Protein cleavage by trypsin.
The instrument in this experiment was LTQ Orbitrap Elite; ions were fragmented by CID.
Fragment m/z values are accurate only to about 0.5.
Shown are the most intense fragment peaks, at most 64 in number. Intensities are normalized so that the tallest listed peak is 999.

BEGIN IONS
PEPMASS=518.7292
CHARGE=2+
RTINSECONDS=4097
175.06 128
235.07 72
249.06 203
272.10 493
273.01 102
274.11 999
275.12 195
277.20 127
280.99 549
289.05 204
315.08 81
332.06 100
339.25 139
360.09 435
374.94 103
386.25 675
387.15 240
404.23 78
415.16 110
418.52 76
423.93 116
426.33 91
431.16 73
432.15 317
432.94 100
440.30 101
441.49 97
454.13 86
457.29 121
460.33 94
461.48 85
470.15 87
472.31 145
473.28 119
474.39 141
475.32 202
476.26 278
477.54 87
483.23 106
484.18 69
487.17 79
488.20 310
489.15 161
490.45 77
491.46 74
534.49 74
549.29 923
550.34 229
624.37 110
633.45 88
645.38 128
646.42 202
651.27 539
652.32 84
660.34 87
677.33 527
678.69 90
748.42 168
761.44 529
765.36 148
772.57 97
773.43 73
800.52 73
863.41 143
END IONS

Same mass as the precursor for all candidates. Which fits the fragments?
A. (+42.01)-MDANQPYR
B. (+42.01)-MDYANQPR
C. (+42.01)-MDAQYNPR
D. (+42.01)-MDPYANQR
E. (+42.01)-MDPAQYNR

C

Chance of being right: 99%
Matched peaks: 175.06 = y1, 272.10 = y2, 289.05 = b2, 332.06 = a3, 339.25 = y5^2, 360.09 = b3, 374.94 = y6^2, 386.25 = y3, 387.15 = y3 13C, 432.15 = y7^2, 470.15 = b4-H2O, 488.20 = b4, 549.29 = y4, 550.34 = y4 13C, 651.27 = b5, 652.32 = b5 13C, 660.34 = y5-NH3, 677.33 = y5, 748.42 = y6, 765.36 = b6, 863.41 = y7